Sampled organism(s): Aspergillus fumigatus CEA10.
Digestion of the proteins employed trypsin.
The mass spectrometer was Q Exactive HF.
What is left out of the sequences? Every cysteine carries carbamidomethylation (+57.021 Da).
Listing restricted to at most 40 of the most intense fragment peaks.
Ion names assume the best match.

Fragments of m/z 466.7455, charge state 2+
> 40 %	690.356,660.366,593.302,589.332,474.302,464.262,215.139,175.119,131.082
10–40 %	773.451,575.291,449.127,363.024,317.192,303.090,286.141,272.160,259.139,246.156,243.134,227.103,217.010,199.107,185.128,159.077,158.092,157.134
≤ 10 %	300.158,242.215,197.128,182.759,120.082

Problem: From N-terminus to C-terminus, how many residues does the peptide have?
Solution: It has 8 residues.

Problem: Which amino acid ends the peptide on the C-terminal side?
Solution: Arginine, written R.

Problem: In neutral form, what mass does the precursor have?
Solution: The neutral mass is 931.476 Da, from (m/z − 1.00728) × 2.

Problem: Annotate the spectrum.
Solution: 175.119: y1 | 246.156: y2 | 317.192: y3 | 464.262: y4 | 593.302: y5 | 690.356: y6 | 243.134: b2 | 158.092: y1-NH3 | 575.291: y5-H2O | 215.139: a2 | 199.107: int EP-CO | 227.103: int EP | 120.082: Imm-F

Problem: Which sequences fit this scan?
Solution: LEPEFAAR (prob. 99%)
Further peaks fit a co-eluting peptide: SAIADVVTR, charge 2, m/z 466.26; its peaks: 159.077: b2 | 272.160: b3 | 474.302: y4 | 589.332: y5 | 660.366: y6 | 773.451: y7